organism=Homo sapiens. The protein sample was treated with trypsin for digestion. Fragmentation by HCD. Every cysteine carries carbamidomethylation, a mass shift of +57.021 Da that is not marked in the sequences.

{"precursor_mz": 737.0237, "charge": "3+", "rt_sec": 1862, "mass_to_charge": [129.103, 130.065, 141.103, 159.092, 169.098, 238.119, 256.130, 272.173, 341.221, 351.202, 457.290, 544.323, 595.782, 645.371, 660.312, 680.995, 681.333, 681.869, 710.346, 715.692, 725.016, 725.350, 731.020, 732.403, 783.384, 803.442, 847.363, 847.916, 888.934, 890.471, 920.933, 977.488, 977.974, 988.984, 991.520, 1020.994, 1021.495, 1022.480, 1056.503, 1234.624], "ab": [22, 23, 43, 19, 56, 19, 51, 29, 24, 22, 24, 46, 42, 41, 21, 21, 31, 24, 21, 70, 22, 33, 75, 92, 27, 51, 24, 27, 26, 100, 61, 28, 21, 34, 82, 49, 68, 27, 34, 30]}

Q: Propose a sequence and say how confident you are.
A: {"PASIM(ox)ESDKGWTSASTSGKPR": "99%"}

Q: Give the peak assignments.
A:
* 890.471 = y9
* 732.403 = y7
* 991.520 = y10
* 731.020 = prec-H2O(3+)
* 715.692 = prec-CH4SO(3+)
* 1021.495 = y19(2+) 13C
* 920.933 = y17(2+)
* 169.098 = b2
* 803.442 = y8
* 256.130 = b3
* 1020.994 = y19(2+)
* 544.323 = y5
* 141.103 = a2
* 645.371 = y6
* 1056.503 = y20(2+)
* 681.333 = y19(3+) 13C
* 1234.624 = y12
* 272.173 = y2
* 888.934 = y17-CH4SO(2+)
* 457.290 = y4
* 681.869 = y13(2+)
* 847.363 = b8
* 351.202 = b4-H2O
* 680.995 = y19(3+)
* 159.092 = imm(W)
* 238.119 = b3-H2O